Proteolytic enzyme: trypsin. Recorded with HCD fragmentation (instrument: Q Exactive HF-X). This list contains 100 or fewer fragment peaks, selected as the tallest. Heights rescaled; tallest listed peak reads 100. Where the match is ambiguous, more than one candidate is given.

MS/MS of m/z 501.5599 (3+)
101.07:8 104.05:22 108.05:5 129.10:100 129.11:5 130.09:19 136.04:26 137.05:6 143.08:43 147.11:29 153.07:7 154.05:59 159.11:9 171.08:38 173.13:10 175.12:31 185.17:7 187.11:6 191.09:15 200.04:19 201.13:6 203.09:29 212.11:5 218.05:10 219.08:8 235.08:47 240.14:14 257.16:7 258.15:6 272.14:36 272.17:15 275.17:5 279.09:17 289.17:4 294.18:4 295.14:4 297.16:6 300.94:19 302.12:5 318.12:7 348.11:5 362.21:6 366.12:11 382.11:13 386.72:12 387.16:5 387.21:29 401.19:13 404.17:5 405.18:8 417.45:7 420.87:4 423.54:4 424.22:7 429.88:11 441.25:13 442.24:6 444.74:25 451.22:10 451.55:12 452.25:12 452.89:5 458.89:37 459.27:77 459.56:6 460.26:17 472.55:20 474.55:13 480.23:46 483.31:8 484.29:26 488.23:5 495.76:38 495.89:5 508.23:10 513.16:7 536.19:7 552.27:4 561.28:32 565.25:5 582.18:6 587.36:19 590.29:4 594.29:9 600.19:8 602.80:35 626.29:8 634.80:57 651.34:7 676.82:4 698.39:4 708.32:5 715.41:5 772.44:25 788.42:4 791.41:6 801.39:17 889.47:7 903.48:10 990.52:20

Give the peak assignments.
101.07 immonium Q, 104.05 immonium M, 129.10 y1-H2O, 130.09 y1-NH3, 147.11 y1, 171.08 b2-CH4SO, 235.08 b2, 257.16 y2-H2O, 258.15 y2-NH3, 275.17 y2, 294.18 y5^2, 318.12 b3-CH4SO, 348.11 internal M(ox)MS-H2O, 362.21 y3, 366.12 internal M(ox)MS, 382.11 b3, 386.72 y7^2, 404.17 internal SMGQ, 423.54 y11^3, 441.25 y4-H2O, 442.24 y4-NH3, 452.25 y8^2, 459.27 y4, 472.55 y12^3, 480.23 precursor-CH4SO^3, 495.76 y9^2, 495.89 precursor-NH3^3, 513.16 b4, 536.19 b5-CH4SO, 552.27 y10-H2O^2, 561.28 y10^2, 582.18 b5-H2O, 587.36 y5, 600.19 b5, 602.80 y11-CH4SO^2, 626.29 y11-NH3^2, 634.80 y11^2, 698.39 y6-NH3, 708.32 y12^2, 772.44 y7, 903.48 y8, 990.52 y9

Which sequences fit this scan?
SM(ox)M(ox)MSMGQKPSQK
Confidence: highly likely
Other possibilities: SM(ox)MM(ox)SMGQKPSQK [less likely]